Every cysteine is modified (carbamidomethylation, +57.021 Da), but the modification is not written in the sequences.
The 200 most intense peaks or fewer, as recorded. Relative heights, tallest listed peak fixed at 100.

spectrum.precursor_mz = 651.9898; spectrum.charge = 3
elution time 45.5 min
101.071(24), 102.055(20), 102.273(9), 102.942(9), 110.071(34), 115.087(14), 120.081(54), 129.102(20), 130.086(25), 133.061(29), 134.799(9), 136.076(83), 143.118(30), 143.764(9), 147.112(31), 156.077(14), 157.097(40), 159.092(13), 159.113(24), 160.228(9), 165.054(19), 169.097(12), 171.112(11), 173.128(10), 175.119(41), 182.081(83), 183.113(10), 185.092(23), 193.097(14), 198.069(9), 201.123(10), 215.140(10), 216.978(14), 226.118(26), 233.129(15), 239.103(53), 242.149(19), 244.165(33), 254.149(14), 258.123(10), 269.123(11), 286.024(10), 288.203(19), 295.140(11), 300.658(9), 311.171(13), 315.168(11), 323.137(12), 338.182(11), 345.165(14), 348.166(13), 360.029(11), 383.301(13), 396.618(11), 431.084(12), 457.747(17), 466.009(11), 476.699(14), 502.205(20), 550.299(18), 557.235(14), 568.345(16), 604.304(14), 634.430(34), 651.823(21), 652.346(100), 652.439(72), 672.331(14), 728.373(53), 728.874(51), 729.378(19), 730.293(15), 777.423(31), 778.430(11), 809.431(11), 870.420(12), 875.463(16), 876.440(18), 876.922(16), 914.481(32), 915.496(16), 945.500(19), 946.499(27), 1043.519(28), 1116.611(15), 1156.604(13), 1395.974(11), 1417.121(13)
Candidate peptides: {"SPQGEPMALEHNIFVER": "very strong, 99%"}
Elemental formula: C85H132N24O27S; Calculated monoisotopic mass: 1952.9414 Da; Precursor error: +3.1 ppm; Cleavages seen: 8 of 16; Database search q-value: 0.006; Precursor neutral mass: 1952.948 Da
What each peak is: 175.119 y1, 550.299 y4, 777.423 y6, 914.481 y7, 457.747 y7++, 1043.519 y8, 1156.604 y9, 728.373 y12++, 185.092 b2, 876.440 y15-H2O++, 876.922 y15-NH3++, 295.140 b3-H2O, 157.097 a2, 101.071 Q immonium, 102.055 E immonium, 110.071 H immonium, 120.081 F immonium, 728.874 y12++ isotope, 729.378 y12++ 2nd isotope, 778.430 y6 isotope

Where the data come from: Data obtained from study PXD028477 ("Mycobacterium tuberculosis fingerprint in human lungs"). Species in the dataset: Homo sapiens and Mycobacterium tuberculosis H37Rv. Recorded for this sample: material: exhaled breath condensate; extract: total protein, trypsin digest. The digestion used trypsin. Run on Q Exactive HF-X.